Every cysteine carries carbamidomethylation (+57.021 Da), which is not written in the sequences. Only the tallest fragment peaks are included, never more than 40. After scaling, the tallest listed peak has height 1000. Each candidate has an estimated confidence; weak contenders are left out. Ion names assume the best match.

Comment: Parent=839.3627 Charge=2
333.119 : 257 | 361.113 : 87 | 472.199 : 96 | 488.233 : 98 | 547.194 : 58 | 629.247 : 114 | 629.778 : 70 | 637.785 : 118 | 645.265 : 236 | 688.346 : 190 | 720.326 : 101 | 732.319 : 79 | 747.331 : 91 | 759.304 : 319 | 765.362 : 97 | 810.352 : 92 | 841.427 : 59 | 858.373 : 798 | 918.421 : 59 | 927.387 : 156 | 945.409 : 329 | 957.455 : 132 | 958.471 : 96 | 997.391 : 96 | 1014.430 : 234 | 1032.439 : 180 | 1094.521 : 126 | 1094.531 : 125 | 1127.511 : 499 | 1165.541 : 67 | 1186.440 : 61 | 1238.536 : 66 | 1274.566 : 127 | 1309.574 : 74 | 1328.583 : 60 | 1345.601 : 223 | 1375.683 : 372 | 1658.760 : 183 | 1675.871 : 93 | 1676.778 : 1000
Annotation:
m/z 333.119: y3
m/z 645.265: b6
m/z 759.304: b7
m/z 858.373: b8
m/z 927.387: b9-H2O
m/z 945.409: b9
m/z 1014.430: b10-H2O
m/z 1032.439: b10
m/z 1127.511: b11-H2O
m/z 1274.566: b12
m/z 1328.583: b13-NH3
m/z 1345.601: b13
Sequences that fit:
  CAGEQVNVSSIEACPG - fairly confident
Modifications: only the fixed ones
Explained intensity: 47%
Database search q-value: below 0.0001
Source protein: Complement component C7 (c7b, A0A8D0AH51)
Location: 816-831
Precursor neutral mass: 1676.711 Da

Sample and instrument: enzyme=trypsin. The mass spectrometer used for acquisition was timsTOF Pro.